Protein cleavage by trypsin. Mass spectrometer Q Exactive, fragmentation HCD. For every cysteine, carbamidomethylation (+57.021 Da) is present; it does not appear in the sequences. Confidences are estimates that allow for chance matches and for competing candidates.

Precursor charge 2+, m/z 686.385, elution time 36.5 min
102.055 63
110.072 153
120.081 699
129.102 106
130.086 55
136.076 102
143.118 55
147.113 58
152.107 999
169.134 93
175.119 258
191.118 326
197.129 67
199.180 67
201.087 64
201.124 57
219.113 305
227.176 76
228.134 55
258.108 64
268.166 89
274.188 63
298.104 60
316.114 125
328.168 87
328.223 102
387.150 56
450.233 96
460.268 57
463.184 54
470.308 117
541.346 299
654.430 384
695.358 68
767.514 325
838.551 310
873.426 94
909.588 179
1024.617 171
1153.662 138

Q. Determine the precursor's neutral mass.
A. Subtract 1.00728 from the m/z and multiply the result by 2: 1370.755 Da.

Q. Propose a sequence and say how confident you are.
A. {"FAEDAALLAK[Crotonyl]VR": "99%"}

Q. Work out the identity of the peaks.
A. 120.081 imm(F) | 654.430 y5 | 191.118 a2 | 767.514 y6 | 838.551 y7 | 219.113 b2 | 541.346 y4 | 175.119 y1 | 909.588 y8 | 1024.617 y9 | 1153.662 y10 | 316.114 internal AED | 470.308 y3 | 268.166 internal AK[Crotonyl] | 227.176 internal LL | 199.180 internal LL-CO | 201.087 internal AE | 258.108 internal DAA | 102.055 imm(E) | 274.188 y2 | 298.104 internal AED-H2O | 387.150 internal AEDA | 463.184 b4

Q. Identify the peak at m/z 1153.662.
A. The signal at m/z 1153.662 is annotated y10: the last 10 residues (EDAALLAKVR), charge 1+.

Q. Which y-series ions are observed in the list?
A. y1, y2, y3, y4, y5, y6, y7, y8, y9 and y10.